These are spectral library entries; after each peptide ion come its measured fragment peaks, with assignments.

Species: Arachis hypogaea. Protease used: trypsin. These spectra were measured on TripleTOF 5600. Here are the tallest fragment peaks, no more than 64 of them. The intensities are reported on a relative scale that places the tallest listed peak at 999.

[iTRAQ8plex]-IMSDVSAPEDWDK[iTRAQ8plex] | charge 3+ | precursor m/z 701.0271
110.072 113
130.066 127
136.075 261
141.100 223
143.099 289
143.108 150
145.101 481
145.112 196
147.109 282
158.094 127
159.091 339 imm(W)
160.090 134
161.110 130
163.109 202
175.118 175
188.111 120
199.107 309
201.182 880
203.183 305
205.190 207
219.193 654
221.194 201
227.102 218
259.091 127
304.163 117
304.229 120
305.207 398
323.223 399
342.130 340
345.221 109
390.299 113 a1
404.286 87
418.298 999 b1
424.287 104
434.250 94
451.316 891 y1
452.273 318
510.324 103
549.326 182 b2
549.349 124
566.339 292 y2
751.374 534
751.396 854 b4
751.435 151
752.429 305 y3
753.380 89
850.456 86 b5
867.437 116 y4
898.996 120
915.456 106
919.461 90
919.491 359 b6-H2O
920.571 96
937.482 124 b6
937.515 117
1008.566 113
1093.527 120
1093.545 134 y6
1093.573 115
1131.707 96
1331.701 95
1400.720 155
1778.956 88
2101.150 322
Chance of being right: 99%

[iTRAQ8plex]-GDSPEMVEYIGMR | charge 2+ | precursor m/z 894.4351
136.074 10 imm(Y)
143.102 12
175.117 22 y1
201.181 32
203.182 13
205.186 10
219.193 19
346.156 13 y3-NH3
362.231 31 b1
363.186 14 y3
476.258 11 y4
477.260 121 b2
478.256 13
564.279 37
564.307 21
639.308 19
639.336 35 y5
790.370 13
790.393 13 b5
790.414 12
921.423 15 b6
998.502 17
1149.519 11
1149.548 13 b8
1224.565 46 y10
1224.609 34
1311.590 31
1311.618 115 y11
1311.658 26
1312.567 21
1312.643 27
1312.683 11
1426.644 16 y12
1483.642 34
1483.685 55
1483.726 30
1483.757 10
1484.604 20
1484.665 48
1769.843 25
1787.860 999 precursor
1788.058 10
Chance of being right: 99%

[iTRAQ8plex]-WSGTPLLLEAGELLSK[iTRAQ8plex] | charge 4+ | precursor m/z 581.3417
130.066 67
141.095 110
143.100 122
145.096 74
145.104 77
147.109 82
159.092 65 imm(W)
163.110 59
183.148 129
187.071 155
199.181 90
201.181 382
203.185 84
211.143 171
215.137 94
219.193 327
221.192 90
227.173 84
229.111 70
243.133 138
258.106 121
300.157 59 int GEL
305.207 68
305.212 188 tag ion
324.226 121
369.145 59
371.195 68 int LEAG
409.315 61
436.249 247
451.308 331
451.327 239 y1
463.288 71 a1
491.294 298 b1
538.352 999 y2
549.322 104
549.347 141
560.316 59 b2-H2O
564.404 87
566.353 87 int PLLLE
578.333 67 b2
635.342 107 b3
635.362 93
648.401 126
648.426 90
651.423 180 y3
651.451 115
692.357 98
708.407 90
718.374 278 b4-H2O
718.405 118
736.365 133
736.403 392 b4
747.486 99 y4-NH3
815.445 67 b5-H2O
918.550 86
946.508 237
946.516 67
946.534 120 b6
946.554 280
1041.591 73 b7-H2O
1059.613 270 b7
1059.632 76
1059.651 113
1177.558 98
Chance of being right: 99%